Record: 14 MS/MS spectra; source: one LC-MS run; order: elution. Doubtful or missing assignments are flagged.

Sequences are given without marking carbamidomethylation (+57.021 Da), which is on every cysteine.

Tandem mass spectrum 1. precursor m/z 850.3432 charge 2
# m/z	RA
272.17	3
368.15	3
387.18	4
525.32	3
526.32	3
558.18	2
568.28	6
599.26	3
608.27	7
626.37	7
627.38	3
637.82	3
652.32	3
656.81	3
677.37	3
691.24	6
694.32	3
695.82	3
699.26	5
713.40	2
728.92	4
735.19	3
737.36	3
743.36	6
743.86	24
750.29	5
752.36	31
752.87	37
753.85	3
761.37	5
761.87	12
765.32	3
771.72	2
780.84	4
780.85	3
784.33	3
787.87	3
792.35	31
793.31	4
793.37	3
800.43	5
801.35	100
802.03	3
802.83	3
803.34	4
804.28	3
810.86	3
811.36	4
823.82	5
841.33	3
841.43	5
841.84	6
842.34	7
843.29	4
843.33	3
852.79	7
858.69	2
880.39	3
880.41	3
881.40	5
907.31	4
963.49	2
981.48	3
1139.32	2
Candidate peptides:
* LSGEHS(ph)ESS(ph)TPRPR: 0.50
* LSGEHS(ph)ESST(ph)PRPR: 0.25
* LSGEHS(ph)ES(ph)STPRPR: 0.10
From protein: Pogo transposable element with ZNF domain (POGZ, Q7Z3K3)
Interpreted peaks under the best match: 272.17 y2, 387.18 b4, 525.32 y4, 608.27 y10-H3PO4 2+, 626.37 y5, 691.24 b6, 750.29 y12 2+, 793.37 y6, 801.35 precursor-H3PO4 2+, 841.33 precursor-H2O 2+, 841.84 precursor-NH3 2+, 842.34 precursor-NH3 2+ isotope, 880.41 y7, 907.31 b8

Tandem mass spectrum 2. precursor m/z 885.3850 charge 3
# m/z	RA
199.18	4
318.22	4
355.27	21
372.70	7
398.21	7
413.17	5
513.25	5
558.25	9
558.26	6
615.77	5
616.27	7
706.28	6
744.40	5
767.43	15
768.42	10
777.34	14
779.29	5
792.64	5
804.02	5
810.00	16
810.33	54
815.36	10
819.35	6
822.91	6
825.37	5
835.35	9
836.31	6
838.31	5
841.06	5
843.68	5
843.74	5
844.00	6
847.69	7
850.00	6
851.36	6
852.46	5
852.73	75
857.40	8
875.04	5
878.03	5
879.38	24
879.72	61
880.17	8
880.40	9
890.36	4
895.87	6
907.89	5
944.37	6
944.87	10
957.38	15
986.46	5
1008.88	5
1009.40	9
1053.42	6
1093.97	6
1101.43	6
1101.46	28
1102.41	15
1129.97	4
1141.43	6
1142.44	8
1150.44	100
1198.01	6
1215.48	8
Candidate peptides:
* LLKPGEEPSEYT(ph)DEEDTKDHNK: 0.50
* LLKPGEEPS(ph)EYTDEEDTKDHNK: 0.35
* LLKPGEEPSEY(ph)TDEEDTKDHNK: 0.10
From protein: Membrane-associated progesterone receptor component 2 (PGRMC2, O15173)
Interpreted peaks under the best match: 199.18 a2, 355.27 b3, 398.21 y3, 513.25 y4, 558.25 y9 2+, 615.77 y10 2+, 616.27 y10 2+ isotope, 706.28 y11 2+, 767.43 b7, 779.29 y12-NH3 2+, 810.00 y20 3+, 847.69 y21 3+, 852.73 precursor-H3PO4 3+, 857.40 y7, 879.38 precursor-H2O 3+, 879.72 precursor-NH3 3+, 890.36 b15-H2O 2+, 907.89 b16-H3PO4 2+, 944.37 y15 2+, 944.87 y15 2+ isotope, 986.46 y8, 1008.88 y16 2+, 1101.46 y19-H3PO4 2+, 1141.43 y19-H2O 2+, 1150.44 y19 2+

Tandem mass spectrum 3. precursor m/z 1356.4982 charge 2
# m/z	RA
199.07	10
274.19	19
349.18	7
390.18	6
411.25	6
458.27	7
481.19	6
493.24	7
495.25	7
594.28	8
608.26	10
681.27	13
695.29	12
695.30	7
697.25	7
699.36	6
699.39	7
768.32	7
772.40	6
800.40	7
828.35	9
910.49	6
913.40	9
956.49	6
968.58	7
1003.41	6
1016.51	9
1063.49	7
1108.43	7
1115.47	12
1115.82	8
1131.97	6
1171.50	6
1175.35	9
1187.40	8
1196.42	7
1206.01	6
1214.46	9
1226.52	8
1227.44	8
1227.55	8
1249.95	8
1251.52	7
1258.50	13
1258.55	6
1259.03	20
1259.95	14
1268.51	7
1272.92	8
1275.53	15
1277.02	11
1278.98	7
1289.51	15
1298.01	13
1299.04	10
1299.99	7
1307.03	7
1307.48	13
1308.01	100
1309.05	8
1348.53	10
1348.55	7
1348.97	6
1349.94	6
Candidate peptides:
* S(ph)VSKESVAS(ph)M(ox)GADSGDDFASDGSSSR: 0.15
* S(ph)VSKESVASM(ox)GADS(ph)GDDFASDGSSSR: 0.10
* SVS(ph)KESVAS(ph)M(ox)GADSGDDFASDGSSSR: 0.10
* SVSKES(ph)VAS(ph)M(ox)GADSGDDFASDGSSSR: 0.05
Interpreted peaks under the best match: 349.18 y3, 493.24 y5, 608.26 y6, 695.30 y7, 699.36 b7-H3PO4, 913.40 y9, 1214.46 y24-H2O 2+

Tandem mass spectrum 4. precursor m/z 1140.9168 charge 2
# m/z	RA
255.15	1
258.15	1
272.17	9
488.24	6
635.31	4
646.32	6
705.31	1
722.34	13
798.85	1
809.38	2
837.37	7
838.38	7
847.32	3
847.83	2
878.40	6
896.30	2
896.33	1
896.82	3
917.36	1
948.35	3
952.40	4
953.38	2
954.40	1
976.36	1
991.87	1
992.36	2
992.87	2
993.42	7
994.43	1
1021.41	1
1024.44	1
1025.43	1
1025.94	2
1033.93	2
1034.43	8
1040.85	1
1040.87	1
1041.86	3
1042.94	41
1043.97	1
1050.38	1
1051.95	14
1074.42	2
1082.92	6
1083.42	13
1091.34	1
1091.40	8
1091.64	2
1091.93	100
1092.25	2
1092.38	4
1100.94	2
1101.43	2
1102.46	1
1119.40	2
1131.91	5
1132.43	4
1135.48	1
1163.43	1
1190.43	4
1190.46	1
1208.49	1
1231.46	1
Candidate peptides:
* LSSSDRYS(ph)DAS(ph)DDSFSEPR: 0.98
Mods: phosphorylation on S8 and phosphorylation on S11 | Chemical formula: C86H131N25O44P2 | Mass error: -2.9 ppm | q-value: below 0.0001 | From protein: CTP synthase 2 (CTPS2, Q9NRF8)
Interpreted peaks: 255.15 y2-NH3, 272.17 y2, 488.24 y4, 635.31 y5, 646.32 b6, 705.31 y6-NH3, 722.34 y6, 809.38 b7, 837.37 y7, 838.38 y7 isotope, 847.32 y14-H3PO4 2+, 878.40 b8-H3PO4, 896.33 y14 2+, 948.35 y16-H3PO4 2+, 952.40 y8, 976.36 b8, 991.87 y17-H3PO4 2+, 993.42 b9-H3PO4, 1021.41 y9-H3PO4, 1040.85 y17 2+, 1091.40 b9, 1091.93 precursor-H3PO4 2+, 1119.40 y9, 1131.91 precursor-H2O 2+, 1190.43 y10, 1231.46 b11-H3PO4

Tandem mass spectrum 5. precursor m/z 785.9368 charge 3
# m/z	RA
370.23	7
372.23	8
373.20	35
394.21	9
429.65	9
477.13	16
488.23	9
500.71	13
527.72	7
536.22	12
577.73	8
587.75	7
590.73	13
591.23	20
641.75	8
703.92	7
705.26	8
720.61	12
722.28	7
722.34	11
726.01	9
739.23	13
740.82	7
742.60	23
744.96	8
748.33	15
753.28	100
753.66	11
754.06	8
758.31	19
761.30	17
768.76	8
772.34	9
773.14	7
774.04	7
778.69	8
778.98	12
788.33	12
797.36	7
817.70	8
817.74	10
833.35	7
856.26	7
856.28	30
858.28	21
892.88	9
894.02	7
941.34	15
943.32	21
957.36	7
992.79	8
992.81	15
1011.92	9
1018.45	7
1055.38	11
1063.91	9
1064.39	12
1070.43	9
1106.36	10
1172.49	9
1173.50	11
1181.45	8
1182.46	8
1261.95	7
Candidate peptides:
* MDDDSYS(ph)HHS(ph)GLEYADPEK: 0.35
* MDDDS(ph)YSHHS(ph)GLEYADPEK: 0.15
* MDDDSY(ph)SHHS(ph)GLEYADPEK: 0.15
* MDDDS(ph)YS(ph)HHSGLEYADPEK: 0.10
Interpreted peaks under the best match: 373.20 y3, 477.13 b4, 488.23 y4, 703.92 y17 3+, 722.34 y6, 753.28 precursor-H3PO4 3+, 768.76 b13-H3PO4 2+, 817.74 b13 2+, 833.35 y7-H2O, 943.32 b16-H3PO4 2+, 1055.38 y17 2+, 1063.91 y18-H3PO4 2+

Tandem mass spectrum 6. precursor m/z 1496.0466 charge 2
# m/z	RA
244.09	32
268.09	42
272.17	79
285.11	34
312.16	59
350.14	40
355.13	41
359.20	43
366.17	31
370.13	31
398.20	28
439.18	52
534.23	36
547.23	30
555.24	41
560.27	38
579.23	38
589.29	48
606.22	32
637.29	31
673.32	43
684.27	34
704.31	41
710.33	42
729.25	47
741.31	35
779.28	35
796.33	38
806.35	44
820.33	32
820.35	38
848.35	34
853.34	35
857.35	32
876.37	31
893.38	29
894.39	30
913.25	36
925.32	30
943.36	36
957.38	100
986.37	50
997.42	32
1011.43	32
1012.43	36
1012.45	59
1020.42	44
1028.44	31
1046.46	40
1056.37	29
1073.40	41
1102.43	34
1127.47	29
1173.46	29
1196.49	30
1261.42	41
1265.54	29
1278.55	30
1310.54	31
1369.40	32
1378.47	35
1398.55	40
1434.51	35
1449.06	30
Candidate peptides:
* SISQSSTDSYSSAASYTDS(ph)S(ph)DDETSPR: 0.30
* SISQSSTDSYSSAASYT(ph)DS(ph)SDDETSPR: 0.25
* SISQSSTDSYSSAASYT(ph)DSS(ph)DDETSPR: 0.10
* SISQSSTDSYSSAAS(ph)YTDS(ph)SDDETSPR: 0.05
Interpreted peaks under the best match: 272.17 y2, 359.20 y3, 398.20 b4-H2O, 589.29 y5, 673.32 b7-H2O, 704.31 y6, 806.35 b8, 876.37 b9-NH3, 893.38 b9, 894.39 b9 isotope, 1369.40 y11, 1434.51 y12-H3PO4

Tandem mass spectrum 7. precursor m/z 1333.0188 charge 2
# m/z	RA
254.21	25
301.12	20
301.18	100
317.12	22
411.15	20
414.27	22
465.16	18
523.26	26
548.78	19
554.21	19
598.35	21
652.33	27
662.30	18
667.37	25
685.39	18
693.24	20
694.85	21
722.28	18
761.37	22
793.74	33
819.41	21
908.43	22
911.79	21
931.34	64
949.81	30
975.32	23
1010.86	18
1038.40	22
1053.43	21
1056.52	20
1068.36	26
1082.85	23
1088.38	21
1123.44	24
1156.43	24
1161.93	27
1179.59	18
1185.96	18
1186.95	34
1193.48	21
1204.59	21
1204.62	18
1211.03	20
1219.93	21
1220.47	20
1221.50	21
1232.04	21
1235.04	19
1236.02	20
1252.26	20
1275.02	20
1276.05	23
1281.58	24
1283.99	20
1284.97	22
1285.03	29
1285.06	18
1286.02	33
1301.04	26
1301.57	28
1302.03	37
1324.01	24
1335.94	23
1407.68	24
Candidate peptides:
* LDSSEM(ox)DHSENEDYTMS(ph)SPLPGK: 0.20
* LDSSEM(ox)DHS(ph)ENEDYTMSSPLPGK: 0.15
* LDSSEM(ox)DHSENEDY(ph)TMSSPLPGK: 0.10
* LDSSEM(ox)DHSENEDYT(ph)MSSPLPGK: 0.10
Interpreted peaks under the best match: 301.18 y3, 414.27 y4, 598.35 y6, 667.37 y7-H3PO4, 931.34 b8, 1123.44 y19-NH3 2+, 1324.01 precursor-H2O 2+

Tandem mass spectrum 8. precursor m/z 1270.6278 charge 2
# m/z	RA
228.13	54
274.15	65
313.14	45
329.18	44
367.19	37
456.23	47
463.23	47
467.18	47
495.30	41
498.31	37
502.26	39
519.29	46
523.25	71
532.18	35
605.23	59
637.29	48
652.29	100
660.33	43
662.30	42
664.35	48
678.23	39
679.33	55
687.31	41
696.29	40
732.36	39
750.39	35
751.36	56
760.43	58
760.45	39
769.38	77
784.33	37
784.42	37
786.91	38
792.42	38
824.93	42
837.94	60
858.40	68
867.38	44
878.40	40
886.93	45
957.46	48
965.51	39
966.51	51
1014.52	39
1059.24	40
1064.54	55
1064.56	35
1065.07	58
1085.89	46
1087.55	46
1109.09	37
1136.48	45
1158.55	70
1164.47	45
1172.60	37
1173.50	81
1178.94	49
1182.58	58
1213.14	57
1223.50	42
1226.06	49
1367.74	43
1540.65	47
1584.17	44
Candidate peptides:
* NLSPTPASPNQGPPPQVPVS(ph)PGPPK: 0.90
Mods: phosphorylation on S20 | Chemical formula: C110H175N30O37P | Mass error: -2.4 ppm | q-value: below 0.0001 | From protein: Endoplasmic reticulum junction formation protein lunapark (LNPK, Q9C0E8)
Interpreted peaks: 228.13 b2, 495.30 y5, 519.29 int(PPPQV), 662.30 y6, 750.39 b8-H2O, 751.36 b8-NH3, 760.43 y8-H3PO4, 837.94 y17-H3PO4 2+, 858.40 y8, 886.93 y17 2+, 957.46 y9, 965.51 y20-H3PO4 2+, 1014.52 y20 2+, 1064.56 y22-H3PO4 2+, 1065.07 y22-H3PO4 2+ isotope, 1182.58 y11

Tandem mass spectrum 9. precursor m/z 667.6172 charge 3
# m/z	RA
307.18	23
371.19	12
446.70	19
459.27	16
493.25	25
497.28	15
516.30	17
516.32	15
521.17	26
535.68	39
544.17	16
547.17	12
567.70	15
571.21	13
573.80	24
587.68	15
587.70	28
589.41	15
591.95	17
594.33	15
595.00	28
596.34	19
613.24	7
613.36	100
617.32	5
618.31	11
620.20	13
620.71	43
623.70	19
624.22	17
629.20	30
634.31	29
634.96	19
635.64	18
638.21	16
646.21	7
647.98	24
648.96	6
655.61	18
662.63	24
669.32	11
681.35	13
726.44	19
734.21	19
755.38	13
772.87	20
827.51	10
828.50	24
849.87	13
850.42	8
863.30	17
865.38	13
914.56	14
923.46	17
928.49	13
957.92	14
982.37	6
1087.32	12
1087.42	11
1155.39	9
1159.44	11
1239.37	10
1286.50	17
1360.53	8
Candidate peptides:
* SQSSHSY(ph)DDSTLPLIDR: 0.50
* S(ph)QSSHSYDDSTLPLIDR: 0.10
* SQSSHS(ph)YDDSTLPLIDR: 0.10
* SQSS(ph)HSYDDSTLPLIDR: 0.10
Interpreted peaks under the best match: 307.18 y5 2+, 516.32 y4, 544.17 b9 2+, 587.68 b10 2+, 596.34 y5-NH3, 613.36 y5, 629.20 b11-H2O 2+, 634.96 precursor-H3PO4 3+, 638.21 b11 2+, 726.44 y6, 827.51 y7, 849.87 y14 2+, 1087.32 b9

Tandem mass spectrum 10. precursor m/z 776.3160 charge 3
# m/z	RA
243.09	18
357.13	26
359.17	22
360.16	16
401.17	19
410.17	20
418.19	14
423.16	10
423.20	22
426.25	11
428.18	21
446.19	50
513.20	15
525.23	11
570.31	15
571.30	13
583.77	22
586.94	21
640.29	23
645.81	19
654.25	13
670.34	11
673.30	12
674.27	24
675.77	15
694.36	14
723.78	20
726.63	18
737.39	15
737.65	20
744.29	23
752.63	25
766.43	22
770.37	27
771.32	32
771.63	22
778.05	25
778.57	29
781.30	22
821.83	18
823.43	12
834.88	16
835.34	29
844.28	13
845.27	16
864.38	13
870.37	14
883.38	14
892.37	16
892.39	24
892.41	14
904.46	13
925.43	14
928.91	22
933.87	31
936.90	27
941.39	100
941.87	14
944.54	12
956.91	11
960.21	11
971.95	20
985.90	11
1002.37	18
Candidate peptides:
* GTEASPPQNNS(ph)GSSS(ph)PVFTFR: 0.15
* GTEASPPQNNSGSS(ph)S(ph)PVFTFR: 0.15
* GTEASPPQNNSGS(ph)SS(ph)PVFTFR: 0.15
Interpreted peaks under the best match: 428.18 b5-H2O, 446.19 b5, 525.23 b6-H2O, 570.31 y4, 640.29 b7, 766.43 y6, 864.38 b9-H2O, 892.39 y16-H3PO4 2+, 941.39 y16 2+

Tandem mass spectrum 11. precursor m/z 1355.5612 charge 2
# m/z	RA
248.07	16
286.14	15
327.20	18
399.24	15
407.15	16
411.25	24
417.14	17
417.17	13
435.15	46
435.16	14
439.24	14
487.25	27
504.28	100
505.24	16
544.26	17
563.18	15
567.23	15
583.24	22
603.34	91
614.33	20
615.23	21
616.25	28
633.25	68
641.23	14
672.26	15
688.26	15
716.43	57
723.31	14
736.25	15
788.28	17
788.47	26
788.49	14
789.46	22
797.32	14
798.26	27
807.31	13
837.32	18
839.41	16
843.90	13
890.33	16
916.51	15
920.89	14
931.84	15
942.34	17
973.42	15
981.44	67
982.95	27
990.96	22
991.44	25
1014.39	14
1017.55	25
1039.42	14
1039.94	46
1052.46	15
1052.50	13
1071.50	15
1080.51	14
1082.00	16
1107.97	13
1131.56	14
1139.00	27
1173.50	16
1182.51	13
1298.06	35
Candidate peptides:
* MSESPTPCSGSS(ph)FEETEALVNTAAK: 0.40
* MSESPTPCSGS(ph)SFEETEALVNTAAK: 0.25
* MSESPTPCS(ph)GSSFEETEALVNTAAK: 0.15
* MSESPTPCSGSSFEET(ph)EALVNTAAK: 0.10
From protein: Transforming acidic coiled-coil-containing protein 2 (TACC2, O95359)
Interpreted peaks under the best match: 286.14 int(SPT), 417.14 b4-H2O, 435.15 b4, 487.25 y5-NH3, 504.28 y5, 603.34 y6, 633.25 b6, 716.43 y7, 916.51 y9, 1017.55 y10, 1173.50 y22-NH3 2+

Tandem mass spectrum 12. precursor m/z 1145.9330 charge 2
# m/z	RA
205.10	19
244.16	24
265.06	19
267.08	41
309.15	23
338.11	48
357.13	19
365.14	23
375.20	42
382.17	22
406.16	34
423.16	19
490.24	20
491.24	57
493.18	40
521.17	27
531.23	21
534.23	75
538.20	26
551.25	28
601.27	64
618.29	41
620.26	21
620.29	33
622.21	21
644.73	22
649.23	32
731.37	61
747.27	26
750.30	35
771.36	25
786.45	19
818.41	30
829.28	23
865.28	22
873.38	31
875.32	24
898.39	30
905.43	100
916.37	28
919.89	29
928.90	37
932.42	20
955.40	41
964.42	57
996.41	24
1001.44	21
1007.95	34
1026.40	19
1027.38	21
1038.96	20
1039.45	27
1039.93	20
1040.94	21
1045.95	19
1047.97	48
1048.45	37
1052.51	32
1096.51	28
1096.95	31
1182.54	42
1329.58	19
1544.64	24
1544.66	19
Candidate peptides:
* S(ph)VAS(ph)NQSEM(ox)EFSSLQDMPK: 0.98
Mods: phosphorylation on S1, phosphorylation on S4 and oxidation on M9 | Chemical formula: C87H141N23O41P2S2 | Mass error: -2.5 ppm | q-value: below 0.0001 | From protein: Cell cycle and apoptosis regulator protein 2 (CCAR2, Q8N163)
Interpreted peaks: 244.16 y2, 267.08 b2, 338.11 b3, 375.20 y3, 490.24 y4, 521.17 b5-H3PO4, 601.27 y5-NH3, 618.29 y5, 649.23 b6-H3PO4, 731.37 y6, 818.41 y7, 905.43 y8, 1052.51 y9, 1096.95 precursor-H3PO4 2+, 1544.66 y13

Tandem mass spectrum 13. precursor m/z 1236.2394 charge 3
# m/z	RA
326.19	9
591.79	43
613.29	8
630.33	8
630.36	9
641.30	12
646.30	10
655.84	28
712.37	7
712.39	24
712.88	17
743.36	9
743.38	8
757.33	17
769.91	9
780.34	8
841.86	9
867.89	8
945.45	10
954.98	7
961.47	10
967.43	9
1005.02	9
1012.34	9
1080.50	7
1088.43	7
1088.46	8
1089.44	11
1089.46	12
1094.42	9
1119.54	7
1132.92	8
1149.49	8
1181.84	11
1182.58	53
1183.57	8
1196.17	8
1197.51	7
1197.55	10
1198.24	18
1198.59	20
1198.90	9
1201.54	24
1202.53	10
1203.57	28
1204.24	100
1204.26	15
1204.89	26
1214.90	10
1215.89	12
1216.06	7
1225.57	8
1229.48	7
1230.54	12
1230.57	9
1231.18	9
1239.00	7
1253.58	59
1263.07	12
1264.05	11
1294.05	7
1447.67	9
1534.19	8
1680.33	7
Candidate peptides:
* HNLFEDNM(ox)ALPSESVS(ph)SLTDLKPPTGSNQASPAR: 0.30
* HNLFEDNM(ox)ALPSESVSS(ph)LTDLKPPTGSNQASPAR: 0.25
* HNLFEDNM(ox)ALPSES(ph)VSSLTDLKPPTGSNQASPAR: 0.15
* HNLFEDNM(ox)ALPS(ph)ESVSSLTDLKPPTGSNQASPAR: 0.10
Interpreted peaks under the best match: 326.19 y3-NH3, 591.79 y12 2+, 641.30 b5, 655.84 y13 2+, 712.39 y14 2+, 743.38 y7, 769.91 y15 2+, 841.86 b15-H2O 2+, 954.98 y19-H3PO4 2+, 1088.46 b9, 1182.58 y12, 1201.54 b10, 1203.57 precursor-H3PO4 3+, 1230.57 precursor-NH3 3+, 1253.58 y24 2+, 1263.07 b22 2+

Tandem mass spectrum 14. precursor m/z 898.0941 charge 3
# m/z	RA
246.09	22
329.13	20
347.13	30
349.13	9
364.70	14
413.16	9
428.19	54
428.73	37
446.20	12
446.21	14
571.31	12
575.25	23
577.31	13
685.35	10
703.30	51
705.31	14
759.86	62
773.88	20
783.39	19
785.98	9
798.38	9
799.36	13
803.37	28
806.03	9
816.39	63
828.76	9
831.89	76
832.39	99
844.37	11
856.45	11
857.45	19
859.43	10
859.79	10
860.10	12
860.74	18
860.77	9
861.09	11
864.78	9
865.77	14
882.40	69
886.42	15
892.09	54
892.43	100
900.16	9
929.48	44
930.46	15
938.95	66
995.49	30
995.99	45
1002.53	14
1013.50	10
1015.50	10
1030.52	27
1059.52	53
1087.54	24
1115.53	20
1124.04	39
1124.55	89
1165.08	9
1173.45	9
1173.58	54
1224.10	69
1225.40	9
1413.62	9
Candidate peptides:
* NMTVEQLLTGSPTS(ph)PTVEPEKPTR: 0.80
* NMTVEQLLTGSPT(ph)SPTVEPEKPTR: 0.15
From protein: (E3-independent) E2 ubiquitin-conjugating enzyme (UBE2O, Q9C0C9)
Interpreted peaks under the best match: 246.09 b2, 329.13 b3-H2O, 347.13 b3, 428.19 b4-H2O, 428.73 y7 2+, 446.20 b4, 575.25 b5, 577.31 y10 2+, 703.30 b6, 759.86 y13 2+, 798.38 b7-H2O, 799.36 b7-NH3, 803.37 y14 2+, 816.39 b7, 831.89 y15 2+, 832.39 y15 2+ isotope, 856.45 y7, 882.40 y16 2+, 892.09 precursor-H2O 3+, 892.43 precursor-NH3 3+, 929.48 b8, 938.95 y17 2+, 995.49 y18 2+, 995.99 y18 2+ isotope, 1013.50 b9-NH3, 1030.52 b9, 1059.52 y19 2+, 1087.54 b10, 1115.53 y20-NH3 2+, 1124.04 y20 2+, 1124.55 y20 2+ isotope, 1165.08 y21-NH3 2+, 1173.58 y21 2+, 1224.10 y22 2+

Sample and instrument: The specimen is from Homo sapiens. The sample was digested using trypsin. MS instrument: autoflex.